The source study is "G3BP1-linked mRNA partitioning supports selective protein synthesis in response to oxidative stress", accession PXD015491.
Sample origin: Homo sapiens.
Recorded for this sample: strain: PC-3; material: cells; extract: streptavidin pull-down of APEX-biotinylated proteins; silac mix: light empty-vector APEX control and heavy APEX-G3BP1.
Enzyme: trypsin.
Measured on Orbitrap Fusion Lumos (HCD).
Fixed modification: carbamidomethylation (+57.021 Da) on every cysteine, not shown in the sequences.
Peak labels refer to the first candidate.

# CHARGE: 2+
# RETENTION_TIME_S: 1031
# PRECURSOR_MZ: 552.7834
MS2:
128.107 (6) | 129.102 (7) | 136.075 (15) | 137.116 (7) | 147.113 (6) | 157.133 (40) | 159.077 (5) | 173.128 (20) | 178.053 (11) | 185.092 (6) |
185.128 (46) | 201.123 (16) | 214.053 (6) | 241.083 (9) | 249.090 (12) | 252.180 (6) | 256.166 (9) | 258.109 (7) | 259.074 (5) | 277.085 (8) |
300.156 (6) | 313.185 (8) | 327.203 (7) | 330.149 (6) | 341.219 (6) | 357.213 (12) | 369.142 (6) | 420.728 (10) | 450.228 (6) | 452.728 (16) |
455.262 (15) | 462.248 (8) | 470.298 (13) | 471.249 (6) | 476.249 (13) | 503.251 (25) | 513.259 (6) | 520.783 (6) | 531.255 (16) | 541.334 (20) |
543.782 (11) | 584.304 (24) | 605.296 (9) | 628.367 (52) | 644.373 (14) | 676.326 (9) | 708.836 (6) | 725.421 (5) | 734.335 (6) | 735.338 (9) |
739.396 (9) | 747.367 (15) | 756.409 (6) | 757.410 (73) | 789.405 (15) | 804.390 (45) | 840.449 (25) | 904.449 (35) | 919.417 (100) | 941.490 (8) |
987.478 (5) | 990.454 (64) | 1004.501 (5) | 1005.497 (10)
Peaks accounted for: y1 = 185.128, y2 = 256.166, y3 = 357.213, y4 = 470.298, y5 = 541.334, y6 = 628.367, y7 = 757.410, y8 = 904.449, y8^2+ = 452.728, y9 = 1005.497, y9^2+ = 503.251, b2 = 201.123, y7-H2O = 739.396, y8-CH4SO = 840.449, y8-CH4SO^2+ = 420.728, y9-CH4SO = 941.490, y9-H2O = 987.478, y9-CH4SO^2+ = 471.249, b3-H2O = 330.149, a2 = 173.128, precursor-CH4SO^2+ = 520.783, precursor-H2O^2+ = 543.782
Call: VTM[+15.9949]ESALTAR[+10.0083]
Confidence in the match: 99%
Competing matches: none close
Elemental formula: C38[13C]6H79N9[15N]4O17S
Mass error: +0.2 ppm
From protein: Unconventional myosin-Ic (MYO1C, O00159)
Location: 34-43
Protein's organism: Homo sapiens
Precursor neutral mass: 1103.552 Da